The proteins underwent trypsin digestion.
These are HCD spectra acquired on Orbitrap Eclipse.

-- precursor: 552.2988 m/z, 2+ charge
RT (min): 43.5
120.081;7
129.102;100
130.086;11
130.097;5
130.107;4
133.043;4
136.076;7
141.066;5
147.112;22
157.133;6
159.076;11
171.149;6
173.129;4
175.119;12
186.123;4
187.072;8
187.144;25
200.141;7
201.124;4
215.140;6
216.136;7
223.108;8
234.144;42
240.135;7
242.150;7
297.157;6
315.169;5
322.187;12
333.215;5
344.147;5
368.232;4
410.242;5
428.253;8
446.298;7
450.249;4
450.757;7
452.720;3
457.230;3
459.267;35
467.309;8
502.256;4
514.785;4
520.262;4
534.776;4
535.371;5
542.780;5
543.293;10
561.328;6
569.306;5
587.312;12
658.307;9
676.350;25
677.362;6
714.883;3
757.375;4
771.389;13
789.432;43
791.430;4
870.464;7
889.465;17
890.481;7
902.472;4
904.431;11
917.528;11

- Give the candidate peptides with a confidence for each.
    GEKLDDLVSK (0.99)

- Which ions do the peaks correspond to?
  y(1)-H2O at 129.102; y(1)-NH3 at 130.086; y(1)-H2O 13C at 130.107; y(1) at 147.112; a(2) at 159.076; b(2) at 187.072; y(2)-H2O at 216.136; y(2) at 234.144; b(3)-H2O at 297.157; b(3) at 315.169; y(3) at 333.215; int. LDD at 344.147; b(4)-H2O at 410.242; b(4) at 428.253; y(4) at 446.298; y(8)-NH3++ at 450.757; int. LDDL at 457.230; y(8)++ at 459.267; y(9)-H2O++ at 514.785; p-H2O++ at 543.293; y(5) at 561.328; b(6) at 658.307; y(6) at 676.350; b(7) at 771.389; y(7) at 789.432; b(8) at 870.464; y(8) at 917.528